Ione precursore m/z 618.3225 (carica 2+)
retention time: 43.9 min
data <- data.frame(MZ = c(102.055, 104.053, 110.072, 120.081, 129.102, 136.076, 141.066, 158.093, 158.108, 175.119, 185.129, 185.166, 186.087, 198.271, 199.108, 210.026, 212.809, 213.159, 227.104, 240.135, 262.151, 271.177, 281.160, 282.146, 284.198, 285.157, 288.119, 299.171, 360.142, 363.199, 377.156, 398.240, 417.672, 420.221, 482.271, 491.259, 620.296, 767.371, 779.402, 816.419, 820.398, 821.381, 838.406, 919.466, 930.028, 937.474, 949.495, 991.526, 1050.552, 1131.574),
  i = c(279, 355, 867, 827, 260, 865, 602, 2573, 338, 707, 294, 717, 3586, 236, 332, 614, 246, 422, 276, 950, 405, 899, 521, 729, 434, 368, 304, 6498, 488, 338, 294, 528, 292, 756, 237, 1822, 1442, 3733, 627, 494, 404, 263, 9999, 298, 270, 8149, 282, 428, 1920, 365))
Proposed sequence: NALVAFEAGTSR - 99%
Mods: none
Formula: C53H86N16O18
Calculated monoisotopic mass: 1234.6306 Da
Intensity explained: 83%
Residues whose order the peaks leave open: N1-A2
Labelled peaks: 175.12 -> y1, 262.15 -> y2, 363.20 -> y3, 420.22 -> y4, 491.26 -> y5, 620.30 -> y6, 767.37 -> y7, 838.41 -> y8, 937.47 -> y9, 1050.55 -> y10, 186.09 -> b2, 299.17 -> b3, 398.24 -> b4, 816.42 -> b8, 820.40 -> y8-H2O, 821.38 -> y8-NH3, 919.47 -> y9-H2O, 281.16 -> b3-H2O, 282.15 -> b3-NH3, 158.09 -> a2, 271.18 -> a3, 185.13 -> AL internal, 185.17 -> LV-CO internal, 213.16 -> LV internal, 284.20 -> ALV internal, 102.06 -> imm E, 120.08 -> imm F

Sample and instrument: Protease for the digest: trypsin. Fragmentation was carried out by HCD, with Q Exactive as the instrument.